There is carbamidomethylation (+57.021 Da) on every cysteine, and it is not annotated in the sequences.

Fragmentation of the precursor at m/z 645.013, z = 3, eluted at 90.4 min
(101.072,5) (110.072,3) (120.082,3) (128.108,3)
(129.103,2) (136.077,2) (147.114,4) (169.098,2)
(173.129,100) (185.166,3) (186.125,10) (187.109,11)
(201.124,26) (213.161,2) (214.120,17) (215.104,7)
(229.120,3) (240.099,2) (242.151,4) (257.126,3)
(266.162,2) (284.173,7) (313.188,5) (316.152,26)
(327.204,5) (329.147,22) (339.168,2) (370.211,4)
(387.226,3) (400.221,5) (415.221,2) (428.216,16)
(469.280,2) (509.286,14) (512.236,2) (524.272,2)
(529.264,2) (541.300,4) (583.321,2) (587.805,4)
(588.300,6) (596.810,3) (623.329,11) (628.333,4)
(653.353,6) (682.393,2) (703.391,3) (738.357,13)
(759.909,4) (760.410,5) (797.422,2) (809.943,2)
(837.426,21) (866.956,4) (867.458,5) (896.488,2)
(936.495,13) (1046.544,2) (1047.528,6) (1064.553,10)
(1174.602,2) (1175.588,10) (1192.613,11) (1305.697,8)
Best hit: SLDVNVIQQVVDNPQHK (almost certain, 99%)
Mods: none
Species: Homo sapiens
Annotated peaks: {"a2": 173.129, "b2": 201.124, "b3": 316.152, "internal DVN": 329.147, "y7": 837.426, "internal VN": 214.120, "internal DVNV": 428.216, "y4": 509.286, "y8": 936.495, "y6": 738.357, "internal DV-CO": 187.109, "y5": 623.329, "y10": 1192.613, "y9": 1064.553, "y10-NH3": 1175.588, "internal VN-CO": 186.125, "y11": 1305.697, "y2": 284.173, "internal DV": 215.104, "y9-NH3": 1047.528, "y10-NH3^2+": 588.300, "y11^2+": 653.353, "immonium Q": 101.072, "internal VNV": 313.188, "internal NVI": 327.204, "y13^2+ 13C": 760.410, "y15^2+ 13C": 867.458, "internal IQ": 242.151, "y13^2+": 759.909, "y10-H2O^2+": 587.805, "internal IQQ": 370.211, "y15^2+": 866.956, "y1": 147.114, "b6": 628.333, "internal LD": 229.120, "internal QQ": 257.126, "internal VI-CO": 185.166, "immonium H": 110.072, "y10^2+": 596.810, "a4": 387.226, "y9-H2O": 1046.544, "y9-NH3^2+": 524.272, "y2-H2O": 266.162, "y1-H2O": 129.103, "y10-H2O": 1174.602, "internal VIQQ": 469.280, "b5": 529.264, "b5-NH3": 512.236, "b4": 415.221, "internal VI": 213.161}

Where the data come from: Sample organism: Homo sapiens. Precursor fragmentation: HCD.